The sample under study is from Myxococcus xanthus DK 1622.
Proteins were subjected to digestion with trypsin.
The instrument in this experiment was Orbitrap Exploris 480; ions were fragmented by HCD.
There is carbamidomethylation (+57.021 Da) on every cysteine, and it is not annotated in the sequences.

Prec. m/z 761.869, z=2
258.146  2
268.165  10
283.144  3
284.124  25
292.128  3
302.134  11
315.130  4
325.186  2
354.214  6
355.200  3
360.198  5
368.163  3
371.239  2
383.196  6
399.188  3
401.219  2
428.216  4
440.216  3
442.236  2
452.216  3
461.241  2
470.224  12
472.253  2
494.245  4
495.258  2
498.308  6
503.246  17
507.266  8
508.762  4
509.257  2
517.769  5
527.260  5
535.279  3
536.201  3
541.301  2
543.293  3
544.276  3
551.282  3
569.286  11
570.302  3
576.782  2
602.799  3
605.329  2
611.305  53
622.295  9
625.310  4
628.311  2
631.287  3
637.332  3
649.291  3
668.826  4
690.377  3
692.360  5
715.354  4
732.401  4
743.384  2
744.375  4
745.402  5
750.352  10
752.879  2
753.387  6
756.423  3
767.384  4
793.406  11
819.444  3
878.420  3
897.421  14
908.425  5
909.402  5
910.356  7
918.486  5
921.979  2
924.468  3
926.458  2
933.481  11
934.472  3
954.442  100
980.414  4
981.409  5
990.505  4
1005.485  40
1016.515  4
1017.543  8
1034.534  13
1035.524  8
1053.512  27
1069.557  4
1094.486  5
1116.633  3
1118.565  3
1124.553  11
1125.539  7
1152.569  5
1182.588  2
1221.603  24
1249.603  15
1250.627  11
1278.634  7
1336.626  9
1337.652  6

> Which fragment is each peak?
* 360.198 = y3 +QGR
* 507.266 = y4 +F
* 622.295 = y5 +D
* 750.352 = y6 +Q
* 897.421 = y7 +F
* 954.442 = y8 +G
* 1053.512 = y9 +V
* 527.260 = y9++
* 1124.553 = y10 +A
* 1221.603 = y11 +P
* 611.305 = y11++
* 1336.626 = y12 +D
* 302.134 = b3 +SVD
* 399.188 = b4 +P
* 470.224 = b5 +A
* 569.286 = b6 +V
* 284.124 = b3-H2O
* 452.216 = b5-H2O
* 551.282 = b6-H2O
* 541.301 = a6
* 268.165 = internal PAV
* 325.186 = internal PAVG
* 472.253 = internal PAVGF

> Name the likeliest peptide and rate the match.
SVDPAVGFQDFQGR
Confidence in the match: high

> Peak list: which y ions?
y3, y4, y5, y6, y7, y8, y9, y10, y11 and y12.

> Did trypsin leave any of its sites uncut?
No missed sites.

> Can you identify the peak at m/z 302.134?
m/z 302.134 = b3; the first 3 residues (SVD), charge 1+.